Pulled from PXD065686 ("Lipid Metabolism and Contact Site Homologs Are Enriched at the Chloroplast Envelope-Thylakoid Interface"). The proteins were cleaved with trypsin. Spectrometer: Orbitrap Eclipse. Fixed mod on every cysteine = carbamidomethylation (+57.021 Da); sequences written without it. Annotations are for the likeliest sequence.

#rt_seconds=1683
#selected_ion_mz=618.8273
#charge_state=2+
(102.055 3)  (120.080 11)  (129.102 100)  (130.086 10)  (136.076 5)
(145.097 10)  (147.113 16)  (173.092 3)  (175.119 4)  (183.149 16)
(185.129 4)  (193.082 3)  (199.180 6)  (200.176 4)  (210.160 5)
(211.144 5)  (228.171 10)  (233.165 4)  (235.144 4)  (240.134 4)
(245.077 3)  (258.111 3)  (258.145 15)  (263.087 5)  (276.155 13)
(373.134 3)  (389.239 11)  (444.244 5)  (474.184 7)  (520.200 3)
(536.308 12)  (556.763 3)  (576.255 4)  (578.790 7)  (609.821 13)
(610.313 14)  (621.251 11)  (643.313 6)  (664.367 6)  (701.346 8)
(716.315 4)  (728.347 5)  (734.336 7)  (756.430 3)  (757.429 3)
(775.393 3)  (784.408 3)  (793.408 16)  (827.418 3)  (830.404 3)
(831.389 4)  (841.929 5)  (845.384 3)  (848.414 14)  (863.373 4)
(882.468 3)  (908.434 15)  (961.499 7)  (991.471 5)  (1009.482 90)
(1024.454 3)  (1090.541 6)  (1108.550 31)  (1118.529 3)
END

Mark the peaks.
102.055: E immonium
120.080: F immonium
129.102: y1-H2O
130.086: y1-NH3
147.113: y1
200.176: a2
210.160: b2-H2O
211.144: b2-NH3
228.171: b2
245.077: int. DE
258.145: y2-H2O
276.155: y2
373.134: int. DEQ
389.239: y3
444.244: b4
474.184: int. TDEQ
520.200: int. DEQF
536.308: y4
609.821: prec-H2O^2
610.313: prec-NH3^2
664.367: y5
701.346: b6
775.393: y6-H2O
793.408: y6
830.404: b7-H2O
831.389: b7-NH3
848.414: b7
908.434: y7
961.499: b8
991.471: y8-H2O
1009.482: y8
1090.541: b9
1108.550: y9

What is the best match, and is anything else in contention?
KVTDEQFLEK 99%

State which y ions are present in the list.
y1, y2, y3, y4, y5, y6, y7, y8 and y9.

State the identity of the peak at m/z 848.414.
The peak at m/z 848.414 comes from b7, that is, the first 7 residues (KVTDEQF), charge 1+.

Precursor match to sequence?
The mass error is +0.2 ppm, as the calculated m/z is 618.8272.

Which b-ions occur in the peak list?
b2, b4, b6, b7, b8 and b9.